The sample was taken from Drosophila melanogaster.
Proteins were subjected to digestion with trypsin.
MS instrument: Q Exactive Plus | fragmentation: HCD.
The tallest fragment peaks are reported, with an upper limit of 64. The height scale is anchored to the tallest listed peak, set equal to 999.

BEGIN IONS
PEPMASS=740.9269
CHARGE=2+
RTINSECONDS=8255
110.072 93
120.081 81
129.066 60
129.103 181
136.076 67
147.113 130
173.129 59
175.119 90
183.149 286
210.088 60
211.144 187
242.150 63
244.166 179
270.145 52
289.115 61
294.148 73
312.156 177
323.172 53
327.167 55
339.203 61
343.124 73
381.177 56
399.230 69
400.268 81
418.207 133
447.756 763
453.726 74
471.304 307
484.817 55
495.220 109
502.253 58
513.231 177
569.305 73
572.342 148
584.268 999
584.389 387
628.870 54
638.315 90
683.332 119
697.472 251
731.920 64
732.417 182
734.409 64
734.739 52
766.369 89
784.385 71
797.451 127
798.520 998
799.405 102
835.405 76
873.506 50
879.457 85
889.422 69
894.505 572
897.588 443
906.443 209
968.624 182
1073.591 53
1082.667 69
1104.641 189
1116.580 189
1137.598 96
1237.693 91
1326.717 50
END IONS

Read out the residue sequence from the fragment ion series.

The neutral mass of the precursor (m/z 740.9269, 2+) is 1479.839 Da.

y series from the C-terminal end, starting value H2O + H+ (19.018):
y1 147.113: +128.095 = K
y2 244.166: +97.053 = P
y3 400.268: +156.102 = R
y4 471.304: +71.036 = A
y5 584.389: +113.085 = L/I
y6 697.472: +113.083 = L/I
y7 798.520: +101.048 = T
y8 897.588: +99.068 = V
y9 968.624: +71.036 = A
y10 1082.667: +114.043 = N
Subtracting the last y ion from MH+: 398.18 = a stretch that the mass alone does not identify

b ladder, starting at 1.007 for a proton, read from the N-terminus:
b? 312.156: +311.149 = a stretch that the mass alone does not identify
b? 513.231: +201.075 = possibly N + S
b? 584.268: +71.037 = A
b? 683.332: +99.064 = V
b? 784.385: +101.053 = T
b? 1237.693: +453.308 = a stretch that the mass alone does not identify
What remains between the final b ion and the whole peptide (MH+, less water)? 225.14 = possibly K + P

Given the precursor mass, the b ion at 312.156 and the y ion at 1082.667 break bonds that are 87.03 apart: S

Reading, N- to C-terminus: <311.149>SNAVTLLARPK (unresolved stretches are given as masses). Leu and Ile weigh the same, so both are written L.

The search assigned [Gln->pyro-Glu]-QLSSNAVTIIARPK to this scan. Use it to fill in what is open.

311.149 = [Gln->pyro-Glu]-QLS (calculated 311.148)
Calculated mass 1479.841 Da; observed 1479.839 Da.

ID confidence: very strong
Fragment ions:
  129.103 y1-H2O
  147.113 y1
  244.166 y2
  289.115 int. SSN
  294.148 b3-H2O
  312.156 b3
  381.177 b4-H2O
  400.268 y3
  471.304 y4
  484.817 y9++
  495.220 b5-H2O
  513.231 b5
  584.268 b6
  584.389 y5
  628.870 y12++
  683.332 b7
  697.472 y6
  731.920 prec-H2O++
  732.417 prec-NH3++
  766.369 b8-H2O
  784.385 b8
  798.520 y7
  879.457 b9-H2O
  897.588 y8
  968.624 y9
  1082.667 y10
  1237.693 b12